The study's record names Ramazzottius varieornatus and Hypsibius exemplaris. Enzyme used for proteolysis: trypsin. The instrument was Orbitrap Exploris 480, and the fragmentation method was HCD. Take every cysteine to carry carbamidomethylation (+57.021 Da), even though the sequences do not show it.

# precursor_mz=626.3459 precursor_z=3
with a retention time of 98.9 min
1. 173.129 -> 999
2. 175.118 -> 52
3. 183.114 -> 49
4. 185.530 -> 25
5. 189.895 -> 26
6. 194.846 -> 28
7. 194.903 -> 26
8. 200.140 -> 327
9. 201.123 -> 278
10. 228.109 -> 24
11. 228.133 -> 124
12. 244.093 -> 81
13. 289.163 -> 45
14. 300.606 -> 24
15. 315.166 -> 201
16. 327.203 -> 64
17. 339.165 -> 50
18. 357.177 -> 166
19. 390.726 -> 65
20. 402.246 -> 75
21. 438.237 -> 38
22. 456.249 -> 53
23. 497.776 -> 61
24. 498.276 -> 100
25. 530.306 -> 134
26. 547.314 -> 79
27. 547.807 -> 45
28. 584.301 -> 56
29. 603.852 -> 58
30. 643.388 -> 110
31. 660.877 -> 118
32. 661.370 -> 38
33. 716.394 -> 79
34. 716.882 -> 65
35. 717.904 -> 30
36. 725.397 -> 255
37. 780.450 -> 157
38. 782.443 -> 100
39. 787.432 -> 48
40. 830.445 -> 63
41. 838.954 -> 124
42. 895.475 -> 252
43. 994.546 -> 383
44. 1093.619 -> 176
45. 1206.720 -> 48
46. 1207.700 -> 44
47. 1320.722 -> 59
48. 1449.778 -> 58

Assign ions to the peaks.
a2 (173.129), y1 (175.118), b2-18 (183.114), int. LN-28 (200.140), b2 (201.123), int. LN (228.133), int. EN (244.093), y2 (289.163), b3 (315.166), int. NLV (327.203), int. NIE-18 (339.165), int. NIE (357.177), y6^2 (390.726), y3 (402.246), int. ENLV (456.249), y8^2 (497.776), y4 (530.306), y9^2 (547.314), y10^2 (603.852), y5 (643.388), y11^2 (660.877), y12-18^2 (716.394), y12-17^2 (716.882), y12^2 (725.397), y6 (780.450), y14-17^2 (830.445), y14^2 (838.954), y7 (895.475), y8 (994.546), y9 (1093.619), y11 (1320.722), y12 (1449.778)

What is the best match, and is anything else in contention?
SLNIENLVVDHIQINR
Estimated probability: 99%
Could also be: none